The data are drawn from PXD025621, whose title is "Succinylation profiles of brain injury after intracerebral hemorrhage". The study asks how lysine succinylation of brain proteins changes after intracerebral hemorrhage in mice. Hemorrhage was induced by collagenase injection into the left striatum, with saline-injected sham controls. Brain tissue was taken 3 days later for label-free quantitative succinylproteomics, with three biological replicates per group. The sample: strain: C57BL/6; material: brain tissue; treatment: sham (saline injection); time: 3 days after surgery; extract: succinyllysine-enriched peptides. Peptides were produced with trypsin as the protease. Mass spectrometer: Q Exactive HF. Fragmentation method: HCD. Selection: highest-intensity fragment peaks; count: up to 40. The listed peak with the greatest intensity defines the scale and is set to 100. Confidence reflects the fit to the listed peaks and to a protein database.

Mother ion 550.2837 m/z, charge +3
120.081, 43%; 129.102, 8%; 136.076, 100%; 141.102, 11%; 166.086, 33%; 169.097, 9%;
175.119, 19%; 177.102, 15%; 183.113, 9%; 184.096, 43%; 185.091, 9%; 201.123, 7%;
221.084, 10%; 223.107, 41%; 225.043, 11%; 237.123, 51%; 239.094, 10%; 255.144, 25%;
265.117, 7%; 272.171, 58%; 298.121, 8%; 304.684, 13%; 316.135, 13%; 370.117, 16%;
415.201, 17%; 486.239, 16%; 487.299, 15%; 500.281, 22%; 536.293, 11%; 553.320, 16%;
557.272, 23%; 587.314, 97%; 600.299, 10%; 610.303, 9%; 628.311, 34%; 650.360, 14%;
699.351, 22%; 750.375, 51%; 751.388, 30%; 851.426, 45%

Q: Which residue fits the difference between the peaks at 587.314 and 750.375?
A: Here the gap is 163.061, a match for tyrosine (Y) with its residue mass of 163.063.

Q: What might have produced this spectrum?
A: APSMVAAAVTYSK(succ)PR
Confidence: 99%

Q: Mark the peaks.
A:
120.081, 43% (n/a); 129.102, 8% (n/a); 136.076, 100% (imm Y); 141.102, 11% (a(2)); 166.086, 33% (n/a); 169.097, 9% (b(2));
175.119, 19% (y(1)); 177.102, 15% (n/a); 183.113, 9% (VT-H2O internal); 184.096, 43% (n/a); 185.091, 9% (PS internal); 201.123, 7% (VT internal);
221.084, 10% (n/a); 223.107, 41% (n/a); 225.043, 11% (n/a); 237.123, 51% (TY-CO internal); 239.094, 10% (n/a); 255.144, 25% (y(2)-NH3);
265.117, 7% (TY internal); 272.171, 58% (y(2)); 298.121, 8% (n/a); 304.684, 13% (n/a); 316.135, 13% (n/a); 370.117, 16% (n/a);
415.201, 17% (PSMV internal); 486.239, 16% (b(5)); 487.299, 15% (n/a); 500.281, 22% (y(3)); 536.293, 11% (n/a); 553.320, 16% (n/a);
557.272, 23% (b(6)); 587.314, 97% (y(4)); 600.299, 10% (n/a); 610.303, 9% (b(7)-H2O); 628.311, 34% (b(7)); 650.360, 14% (n/a);
699.351, 22% (b(8)); 750.375, 51% (y(5)); 751.388, 30% (n/a); 851.426, 45% (y(6))

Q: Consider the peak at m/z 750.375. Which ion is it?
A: For m/z 750.375, the assignment is y(5): the last 5 residues (YSKPR), charge 1+.

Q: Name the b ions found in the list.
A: b2, b5, b6, b7 and b8.

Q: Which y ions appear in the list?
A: y1, y2, y3, y4, y5 and y6.